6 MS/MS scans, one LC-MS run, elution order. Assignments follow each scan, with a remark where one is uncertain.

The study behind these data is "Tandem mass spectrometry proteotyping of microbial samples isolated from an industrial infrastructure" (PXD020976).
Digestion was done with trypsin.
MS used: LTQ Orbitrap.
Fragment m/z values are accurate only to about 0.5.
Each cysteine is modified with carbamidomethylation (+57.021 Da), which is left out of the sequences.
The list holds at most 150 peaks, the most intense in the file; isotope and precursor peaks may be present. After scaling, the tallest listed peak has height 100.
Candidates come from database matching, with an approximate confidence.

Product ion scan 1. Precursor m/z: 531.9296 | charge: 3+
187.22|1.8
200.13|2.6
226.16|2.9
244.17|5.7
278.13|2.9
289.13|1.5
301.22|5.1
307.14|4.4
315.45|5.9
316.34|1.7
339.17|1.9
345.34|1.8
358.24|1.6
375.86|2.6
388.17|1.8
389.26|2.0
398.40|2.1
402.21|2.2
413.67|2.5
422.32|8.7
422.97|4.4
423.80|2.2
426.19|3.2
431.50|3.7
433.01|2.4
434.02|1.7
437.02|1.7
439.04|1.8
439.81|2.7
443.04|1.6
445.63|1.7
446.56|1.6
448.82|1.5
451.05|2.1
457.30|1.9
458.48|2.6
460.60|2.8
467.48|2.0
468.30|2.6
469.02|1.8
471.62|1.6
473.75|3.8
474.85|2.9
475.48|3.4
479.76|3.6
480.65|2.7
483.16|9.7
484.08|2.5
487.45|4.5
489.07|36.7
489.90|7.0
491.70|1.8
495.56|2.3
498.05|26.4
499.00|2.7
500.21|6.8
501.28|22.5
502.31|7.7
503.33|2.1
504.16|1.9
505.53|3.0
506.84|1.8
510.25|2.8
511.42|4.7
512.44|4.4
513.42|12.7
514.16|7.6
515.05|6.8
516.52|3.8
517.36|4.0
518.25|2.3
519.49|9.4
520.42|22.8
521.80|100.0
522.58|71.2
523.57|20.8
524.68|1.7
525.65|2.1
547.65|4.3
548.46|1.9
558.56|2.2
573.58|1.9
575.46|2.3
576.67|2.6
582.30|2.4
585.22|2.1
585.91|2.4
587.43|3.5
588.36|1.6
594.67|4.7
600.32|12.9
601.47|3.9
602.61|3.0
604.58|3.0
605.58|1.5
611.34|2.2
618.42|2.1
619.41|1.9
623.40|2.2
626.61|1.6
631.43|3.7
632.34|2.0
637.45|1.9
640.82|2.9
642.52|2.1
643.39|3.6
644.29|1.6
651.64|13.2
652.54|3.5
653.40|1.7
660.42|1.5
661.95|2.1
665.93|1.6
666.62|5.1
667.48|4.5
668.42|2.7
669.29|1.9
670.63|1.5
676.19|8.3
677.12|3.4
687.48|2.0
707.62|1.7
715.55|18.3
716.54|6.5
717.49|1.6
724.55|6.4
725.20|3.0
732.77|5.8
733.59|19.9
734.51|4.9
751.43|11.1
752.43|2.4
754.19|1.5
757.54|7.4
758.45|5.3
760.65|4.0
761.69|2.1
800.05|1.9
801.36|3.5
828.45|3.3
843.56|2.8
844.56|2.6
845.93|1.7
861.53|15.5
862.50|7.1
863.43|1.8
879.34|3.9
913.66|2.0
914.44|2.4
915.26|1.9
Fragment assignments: y2 at 244.17, y5 at 501.28, y6 at 600.32, y8 at 843.56, y8^2 at 422.32, y12^2 at 651.64, b6 at 751.43, b8^2 at 498.05, b12^2 at 676.19, b7-H2O at 861.53, y13^3 or b8-H2O^2 at 489.07, y7 or b13-H2O^2 at 715.55, y5 isotope at 502.31, y6 isotope at 601.47, b6 isotope at 752.43, b7-H2O isotope at 862.50
Peptide: (ac)-SYNKTDKDVGEAPK - 98%
Precursor neutral mass: 1592.767 Da

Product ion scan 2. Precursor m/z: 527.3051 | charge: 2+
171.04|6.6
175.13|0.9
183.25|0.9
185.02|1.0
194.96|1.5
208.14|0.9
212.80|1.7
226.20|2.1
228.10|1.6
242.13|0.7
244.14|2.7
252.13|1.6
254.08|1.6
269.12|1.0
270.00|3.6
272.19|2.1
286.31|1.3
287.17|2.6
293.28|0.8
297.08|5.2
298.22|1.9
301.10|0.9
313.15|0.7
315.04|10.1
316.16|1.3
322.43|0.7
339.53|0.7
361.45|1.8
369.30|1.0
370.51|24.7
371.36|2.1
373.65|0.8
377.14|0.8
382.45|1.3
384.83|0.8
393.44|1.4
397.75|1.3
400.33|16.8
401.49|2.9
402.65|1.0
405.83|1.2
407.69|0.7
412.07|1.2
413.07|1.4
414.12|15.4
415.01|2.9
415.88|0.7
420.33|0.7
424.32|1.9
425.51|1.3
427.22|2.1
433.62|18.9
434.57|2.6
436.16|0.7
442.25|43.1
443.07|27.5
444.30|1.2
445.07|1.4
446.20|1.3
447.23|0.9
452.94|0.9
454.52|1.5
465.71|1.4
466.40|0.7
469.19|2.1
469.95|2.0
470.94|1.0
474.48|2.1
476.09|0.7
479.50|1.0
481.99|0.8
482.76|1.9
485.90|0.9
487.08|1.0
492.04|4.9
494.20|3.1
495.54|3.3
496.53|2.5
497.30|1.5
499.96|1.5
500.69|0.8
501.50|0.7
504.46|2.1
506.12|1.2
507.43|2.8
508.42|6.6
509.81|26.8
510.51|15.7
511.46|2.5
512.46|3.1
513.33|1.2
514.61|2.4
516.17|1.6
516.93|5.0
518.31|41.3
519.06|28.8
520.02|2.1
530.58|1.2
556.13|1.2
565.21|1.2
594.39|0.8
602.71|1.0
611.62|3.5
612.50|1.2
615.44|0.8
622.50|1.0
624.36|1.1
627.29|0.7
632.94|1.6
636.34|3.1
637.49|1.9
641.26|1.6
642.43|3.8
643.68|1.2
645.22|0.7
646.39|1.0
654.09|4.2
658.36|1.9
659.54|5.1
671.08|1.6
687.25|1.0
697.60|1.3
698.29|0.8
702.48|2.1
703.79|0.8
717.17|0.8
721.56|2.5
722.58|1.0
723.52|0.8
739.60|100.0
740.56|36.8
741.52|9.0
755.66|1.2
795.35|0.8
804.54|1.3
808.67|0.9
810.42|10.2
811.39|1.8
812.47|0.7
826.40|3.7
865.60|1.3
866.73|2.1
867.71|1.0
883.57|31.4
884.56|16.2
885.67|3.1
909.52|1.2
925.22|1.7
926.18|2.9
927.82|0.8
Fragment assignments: y2 at 244.14, y3 at 400.33, y5 at 642.43, y6 at 739.60, y6^2 at 370.51, y7 at 826.40, y7^2 at 414.12, y8 at 883.57, y8^2 at 442.25, b2 at 171.04, b4 at 315.04, b8 at 810.42, y2-H2O at 226.20, y6-H2O at 721.56, b4-H2O at 297.08, b6-H2O at 507.43, b7-H2O at 636.34, a4 at 287.17, parent-H2O^2 at 518.31, y3 isotope at 401.49, y6-H2O isotope at 722.58, y6 isotope at 740.56, b8 isotope at 811.39, y8 isotope at 884.56
Peptide: AVGSPIERPK - 95%
Precursor neutral mass: 1052.596 Da

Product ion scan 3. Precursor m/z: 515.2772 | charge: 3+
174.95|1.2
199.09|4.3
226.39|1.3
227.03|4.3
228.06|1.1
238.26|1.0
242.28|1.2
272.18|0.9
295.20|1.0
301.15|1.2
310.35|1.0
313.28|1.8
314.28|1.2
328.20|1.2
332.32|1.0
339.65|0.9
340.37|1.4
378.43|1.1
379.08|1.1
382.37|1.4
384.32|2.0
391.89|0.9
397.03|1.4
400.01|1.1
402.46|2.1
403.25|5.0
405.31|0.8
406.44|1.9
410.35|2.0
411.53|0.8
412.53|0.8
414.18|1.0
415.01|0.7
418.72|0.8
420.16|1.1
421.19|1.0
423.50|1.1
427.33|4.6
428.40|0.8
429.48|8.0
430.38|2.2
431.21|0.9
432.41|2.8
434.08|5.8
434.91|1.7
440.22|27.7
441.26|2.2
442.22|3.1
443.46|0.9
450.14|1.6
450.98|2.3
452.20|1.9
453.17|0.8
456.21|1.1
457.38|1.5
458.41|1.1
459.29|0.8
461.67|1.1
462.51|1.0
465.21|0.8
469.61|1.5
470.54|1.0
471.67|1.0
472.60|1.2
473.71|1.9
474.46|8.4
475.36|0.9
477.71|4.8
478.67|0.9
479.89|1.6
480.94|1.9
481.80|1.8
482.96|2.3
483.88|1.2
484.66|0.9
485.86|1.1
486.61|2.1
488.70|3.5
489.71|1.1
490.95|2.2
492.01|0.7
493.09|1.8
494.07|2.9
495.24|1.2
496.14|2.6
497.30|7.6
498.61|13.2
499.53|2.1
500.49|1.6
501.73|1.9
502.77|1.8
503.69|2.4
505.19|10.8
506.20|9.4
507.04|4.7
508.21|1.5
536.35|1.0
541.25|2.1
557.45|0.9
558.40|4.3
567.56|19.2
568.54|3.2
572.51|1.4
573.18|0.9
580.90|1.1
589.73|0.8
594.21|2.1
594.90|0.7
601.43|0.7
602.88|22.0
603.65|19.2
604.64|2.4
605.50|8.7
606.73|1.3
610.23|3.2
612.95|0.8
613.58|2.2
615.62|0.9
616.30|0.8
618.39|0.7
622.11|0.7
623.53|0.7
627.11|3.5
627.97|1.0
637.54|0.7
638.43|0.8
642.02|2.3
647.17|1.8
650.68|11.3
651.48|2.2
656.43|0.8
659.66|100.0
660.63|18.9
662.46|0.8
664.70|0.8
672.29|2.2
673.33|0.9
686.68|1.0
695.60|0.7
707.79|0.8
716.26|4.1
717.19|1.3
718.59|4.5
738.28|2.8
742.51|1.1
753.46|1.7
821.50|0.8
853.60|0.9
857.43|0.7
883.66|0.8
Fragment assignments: y9^2 at 567.56, y10^2 at 602.88, y11^2 at 659.66, y11^3 at 440.22, b2 at 227.03, a2 at 199.09, y11-H2O^2 or y11-NH3^2 at 650.68
Peptide: LLLATGHSCYRPR - 85%
Precursor neutral mass: 1542.810 Da

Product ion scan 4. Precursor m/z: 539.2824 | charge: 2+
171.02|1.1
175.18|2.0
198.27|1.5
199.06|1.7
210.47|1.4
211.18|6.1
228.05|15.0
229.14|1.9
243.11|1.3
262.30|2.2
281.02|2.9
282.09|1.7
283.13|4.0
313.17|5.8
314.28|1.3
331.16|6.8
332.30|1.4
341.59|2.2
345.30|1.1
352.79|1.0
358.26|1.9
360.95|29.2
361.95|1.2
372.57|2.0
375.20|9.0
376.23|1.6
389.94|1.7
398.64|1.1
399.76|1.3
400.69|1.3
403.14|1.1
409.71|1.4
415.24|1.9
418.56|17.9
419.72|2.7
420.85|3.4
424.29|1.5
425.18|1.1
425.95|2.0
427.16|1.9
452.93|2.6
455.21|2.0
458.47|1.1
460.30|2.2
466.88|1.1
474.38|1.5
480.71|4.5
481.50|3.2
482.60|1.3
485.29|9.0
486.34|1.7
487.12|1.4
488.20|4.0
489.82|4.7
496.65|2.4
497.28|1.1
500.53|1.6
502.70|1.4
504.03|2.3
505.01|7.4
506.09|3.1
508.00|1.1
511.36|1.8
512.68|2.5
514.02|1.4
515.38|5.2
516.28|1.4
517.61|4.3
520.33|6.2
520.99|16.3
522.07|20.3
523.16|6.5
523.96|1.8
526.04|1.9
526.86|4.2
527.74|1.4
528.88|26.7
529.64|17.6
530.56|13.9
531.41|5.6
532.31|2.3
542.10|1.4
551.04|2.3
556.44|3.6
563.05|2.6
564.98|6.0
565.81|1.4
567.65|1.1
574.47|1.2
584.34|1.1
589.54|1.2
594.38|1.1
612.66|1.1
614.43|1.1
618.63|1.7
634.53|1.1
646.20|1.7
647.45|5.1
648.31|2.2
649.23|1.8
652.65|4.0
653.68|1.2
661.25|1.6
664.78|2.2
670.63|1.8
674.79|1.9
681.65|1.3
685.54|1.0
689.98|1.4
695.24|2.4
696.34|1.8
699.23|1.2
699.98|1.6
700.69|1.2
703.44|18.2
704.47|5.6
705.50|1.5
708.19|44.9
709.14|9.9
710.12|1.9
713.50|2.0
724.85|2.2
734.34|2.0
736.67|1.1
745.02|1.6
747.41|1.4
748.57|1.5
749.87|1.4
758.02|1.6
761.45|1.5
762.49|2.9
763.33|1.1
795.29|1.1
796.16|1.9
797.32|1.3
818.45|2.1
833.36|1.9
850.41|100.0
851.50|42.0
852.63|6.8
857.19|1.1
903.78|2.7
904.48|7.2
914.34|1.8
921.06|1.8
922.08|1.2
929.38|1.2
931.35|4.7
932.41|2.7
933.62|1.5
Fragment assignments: no assignments
Peptide: none found
Precursor neutral mass: 1076.550 Da

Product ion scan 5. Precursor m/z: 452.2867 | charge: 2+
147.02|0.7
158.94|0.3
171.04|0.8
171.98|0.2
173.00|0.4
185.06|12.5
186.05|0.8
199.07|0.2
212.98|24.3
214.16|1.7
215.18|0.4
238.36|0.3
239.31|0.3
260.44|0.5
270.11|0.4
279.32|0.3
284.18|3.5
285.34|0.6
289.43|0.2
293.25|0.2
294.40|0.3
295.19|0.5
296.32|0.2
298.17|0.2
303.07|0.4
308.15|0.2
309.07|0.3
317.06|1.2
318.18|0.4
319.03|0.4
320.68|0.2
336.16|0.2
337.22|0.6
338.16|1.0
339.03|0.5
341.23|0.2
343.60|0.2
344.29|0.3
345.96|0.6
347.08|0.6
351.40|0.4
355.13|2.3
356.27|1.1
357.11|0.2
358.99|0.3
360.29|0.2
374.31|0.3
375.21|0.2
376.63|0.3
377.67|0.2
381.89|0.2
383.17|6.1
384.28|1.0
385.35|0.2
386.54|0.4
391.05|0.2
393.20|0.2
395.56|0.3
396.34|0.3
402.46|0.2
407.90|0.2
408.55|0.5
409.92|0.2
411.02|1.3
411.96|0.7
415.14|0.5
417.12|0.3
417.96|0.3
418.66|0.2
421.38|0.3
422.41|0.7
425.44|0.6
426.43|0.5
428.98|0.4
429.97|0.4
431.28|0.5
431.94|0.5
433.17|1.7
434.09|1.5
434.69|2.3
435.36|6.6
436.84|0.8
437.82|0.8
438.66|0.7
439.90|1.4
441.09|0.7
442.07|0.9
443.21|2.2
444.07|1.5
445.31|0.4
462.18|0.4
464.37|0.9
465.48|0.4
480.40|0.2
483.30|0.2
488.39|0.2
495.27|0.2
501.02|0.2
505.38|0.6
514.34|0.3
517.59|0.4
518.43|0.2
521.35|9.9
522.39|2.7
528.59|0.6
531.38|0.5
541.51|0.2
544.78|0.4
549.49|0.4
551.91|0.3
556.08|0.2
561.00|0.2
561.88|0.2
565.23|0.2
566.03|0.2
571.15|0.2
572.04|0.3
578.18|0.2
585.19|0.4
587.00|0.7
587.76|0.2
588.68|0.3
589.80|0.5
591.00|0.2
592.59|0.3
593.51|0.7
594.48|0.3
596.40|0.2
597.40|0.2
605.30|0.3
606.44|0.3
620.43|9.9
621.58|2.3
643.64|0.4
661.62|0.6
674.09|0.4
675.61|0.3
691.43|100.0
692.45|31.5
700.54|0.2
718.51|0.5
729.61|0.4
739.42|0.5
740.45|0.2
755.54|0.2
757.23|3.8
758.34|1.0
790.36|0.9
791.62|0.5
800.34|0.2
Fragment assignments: no assignments
Peptide: no reliable match
Precursor neutral mass: 902.559 Da

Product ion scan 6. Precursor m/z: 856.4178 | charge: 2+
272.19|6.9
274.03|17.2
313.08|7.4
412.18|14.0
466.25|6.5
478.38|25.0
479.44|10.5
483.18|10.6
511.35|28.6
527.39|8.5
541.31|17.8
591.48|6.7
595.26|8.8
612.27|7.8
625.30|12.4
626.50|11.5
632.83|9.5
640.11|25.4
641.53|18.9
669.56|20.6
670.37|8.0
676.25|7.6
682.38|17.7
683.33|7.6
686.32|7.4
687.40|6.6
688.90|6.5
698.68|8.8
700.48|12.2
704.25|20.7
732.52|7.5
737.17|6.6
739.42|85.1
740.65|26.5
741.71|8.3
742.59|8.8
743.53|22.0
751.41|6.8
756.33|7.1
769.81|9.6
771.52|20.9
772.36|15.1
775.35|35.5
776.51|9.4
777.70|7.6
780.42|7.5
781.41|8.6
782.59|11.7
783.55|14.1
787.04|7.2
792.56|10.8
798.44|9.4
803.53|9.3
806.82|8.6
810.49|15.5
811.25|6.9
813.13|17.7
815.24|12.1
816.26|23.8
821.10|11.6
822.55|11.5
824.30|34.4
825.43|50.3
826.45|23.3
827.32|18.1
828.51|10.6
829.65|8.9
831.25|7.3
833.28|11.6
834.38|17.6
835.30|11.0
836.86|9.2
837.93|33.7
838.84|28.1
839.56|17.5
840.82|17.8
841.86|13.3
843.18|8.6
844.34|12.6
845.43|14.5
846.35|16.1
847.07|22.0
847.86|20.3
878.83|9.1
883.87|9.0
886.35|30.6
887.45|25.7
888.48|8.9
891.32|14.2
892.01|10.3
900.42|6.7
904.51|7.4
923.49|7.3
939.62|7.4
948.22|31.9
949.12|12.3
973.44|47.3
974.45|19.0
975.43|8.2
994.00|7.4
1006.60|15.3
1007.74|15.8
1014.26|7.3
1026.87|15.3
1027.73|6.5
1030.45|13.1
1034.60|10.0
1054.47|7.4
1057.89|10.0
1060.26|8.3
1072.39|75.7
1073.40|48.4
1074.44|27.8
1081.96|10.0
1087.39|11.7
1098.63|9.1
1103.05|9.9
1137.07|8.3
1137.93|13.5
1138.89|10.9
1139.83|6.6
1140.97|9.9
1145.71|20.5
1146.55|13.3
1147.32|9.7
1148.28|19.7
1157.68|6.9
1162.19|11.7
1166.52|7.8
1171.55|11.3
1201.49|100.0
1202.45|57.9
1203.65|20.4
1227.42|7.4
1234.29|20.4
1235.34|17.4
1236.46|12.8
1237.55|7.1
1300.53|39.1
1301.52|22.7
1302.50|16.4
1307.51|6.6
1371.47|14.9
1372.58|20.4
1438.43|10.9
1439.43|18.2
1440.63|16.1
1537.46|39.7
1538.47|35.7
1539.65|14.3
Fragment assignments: no assignments
Peptide: none found
Precursor neutral mass: 1710.821 Da